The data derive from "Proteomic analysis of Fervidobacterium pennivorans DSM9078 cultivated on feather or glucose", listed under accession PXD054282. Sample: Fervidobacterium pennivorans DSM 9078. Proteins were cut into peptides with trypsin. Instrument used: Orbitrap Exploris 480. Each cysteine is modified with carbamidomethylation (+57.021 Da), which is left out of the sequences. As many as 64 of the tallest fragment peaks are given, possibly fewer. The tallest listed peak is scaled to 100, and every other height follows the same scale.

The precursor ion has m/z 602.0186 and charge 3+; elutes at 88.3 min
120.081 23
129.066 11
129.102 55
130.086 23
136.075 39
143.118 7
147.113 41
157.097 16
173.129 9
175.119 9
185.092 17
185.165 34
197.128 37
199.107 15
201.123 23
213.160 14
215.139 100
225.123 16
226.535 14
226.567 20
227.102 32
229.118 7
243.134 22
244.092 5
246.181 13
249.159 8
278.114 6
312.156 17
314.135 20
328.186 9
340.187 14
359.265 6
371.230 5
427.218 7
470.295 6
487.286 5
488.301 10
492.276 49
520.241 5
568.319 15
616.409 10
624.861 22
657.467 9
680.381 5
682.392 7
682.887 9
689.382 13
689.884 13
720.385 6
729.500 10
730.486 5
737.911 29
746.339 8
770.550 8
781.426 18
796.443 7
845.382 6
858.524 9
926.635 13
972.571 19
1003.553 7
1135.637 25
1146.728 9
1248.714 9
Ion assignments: y1-H2O = 129.102, y1-NH3 = 130.086, imm. Y = 136.075, y1 = 147.113, a2 = 185.165, b2 = 213.160, int. GYG = 278.114, b3 = 328.186, y6 = 657.467, y13 2+ = 682.392, y7 = 770.550, y15 2+ = 796.443, y9 = 926.635, y11 = 1146.728
Top hit: VLDIGCGYGVIGIVLKK
Probability: 0.99
Molecular formula: C83H142N20O22S
Mass error: +0.6 ppm
Explained intensity: 26%
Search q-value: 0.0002
Source protein: 16S RNA G1207 methylase RsmC (Ferpe_1668, H9UDY3)
Order not shown by the fragments: V1-L2, G5-C6, G7-Y8, G9-V10, G12-K16
Probable co-eluting peptide: EISPELYNEIKELVK (3+), giving b2 = 243.134, y2 = 246.181, y3 = 359.265, b4 = 427.218, y7 = 858.524, y8 = 972.571, y9 = 1135.637, y10 = 1248.714